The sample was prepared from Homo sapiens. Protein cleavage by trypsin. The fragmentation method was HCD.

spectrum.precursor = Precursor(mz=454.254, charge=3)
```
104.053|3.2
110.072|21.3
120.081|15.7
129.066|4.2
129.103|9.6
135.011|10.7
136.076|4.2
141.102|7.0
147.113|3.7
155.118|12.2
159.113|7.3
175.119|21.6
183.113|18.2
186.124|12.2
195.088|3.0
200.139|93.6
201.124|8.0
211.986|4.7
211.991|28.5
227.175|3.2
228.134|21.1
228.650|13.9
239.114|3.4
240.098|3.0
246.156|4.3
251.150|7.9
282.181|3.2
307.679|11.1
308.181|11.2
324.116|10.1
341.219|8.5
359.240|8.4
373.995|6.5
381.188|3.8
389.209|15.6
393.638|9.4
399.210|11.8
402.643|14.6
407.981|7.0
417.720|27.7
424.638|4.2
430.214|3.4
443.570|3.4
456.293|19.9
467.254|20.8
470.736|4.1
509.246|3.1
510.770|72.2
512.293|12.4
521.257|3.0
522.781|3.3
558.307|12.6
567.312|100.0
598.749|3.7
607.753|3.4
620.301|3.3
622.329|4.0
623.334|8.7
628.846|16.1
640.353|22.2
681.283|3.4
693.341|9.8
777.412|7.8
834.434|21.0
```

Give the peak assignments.
110.072 imm H
175.119 y(1)
183.113 int LS-18
195.088 int GH
200.139 a(2)
201.124 int LS
227.175 int LL
228.134 b(2)
341.219 b(3)
381.188 int SVGH
389.209 y(6)^2
399.210 y(3)
417.720 y(7)^2
467.254 y(8)^2
510.770 y(9)^2
512.293 y(4)
558.307 y(10)-18^2
567.312 y(10)^2
640.353 y(5)
777.412 y(6)
834.434 y(7)

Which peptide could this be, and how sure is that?
NLLSVGHQLSHR (good); NLLSVGHQSLHR (speculative)
The evidence is split between these peptides.

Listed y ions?
y1, y3, y4, y5, y6, y7, y8, y9 and y10.

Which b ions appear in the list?
b2 and b3.

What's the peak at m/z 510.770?
The ion y(9)^2 accounts for m/z 510.770: the last 9 residues (SVGHQLSHR), charge 2+.

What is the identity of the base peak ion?
m/z 567.312 is assigned as y(10)^2, that is, the last 10 residues (LSVGHQLSHR), charge 2+.